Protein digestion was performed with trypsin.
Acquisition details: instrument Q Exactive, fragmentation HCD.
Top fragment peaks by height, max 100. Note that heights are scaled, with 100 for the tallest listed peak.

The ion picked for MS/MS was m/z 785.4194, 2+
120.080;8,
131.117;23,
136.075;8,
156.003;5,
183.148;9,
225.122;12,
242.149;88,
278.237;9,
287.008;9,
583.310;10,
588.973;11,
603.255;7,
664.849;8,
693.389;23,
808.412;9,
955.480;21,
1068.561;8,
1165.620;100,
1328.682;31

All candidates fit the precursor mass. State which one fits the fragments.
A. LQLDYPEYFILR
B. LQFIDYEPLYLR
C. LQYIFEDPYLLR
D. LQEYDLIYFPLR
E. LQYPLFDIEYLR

Option E. In terms of matched b and y ions, the counts are 3 for A, 3 for B, 5 for C, 3 for D and 9 for E.

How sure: 99%
Fragment annotation: {"imm F": 120.080, "imm Y": 136.075, "b2-NH3+": 225.122, "b2+": 242.149, "y9++": 583.310, "y10++": 664.849, "y5+": 693.389, "y6+": 808.412, "y7+": 955.480, "y8+": 1068.561, "y9+": 1165.620, "y10+": 1328.682}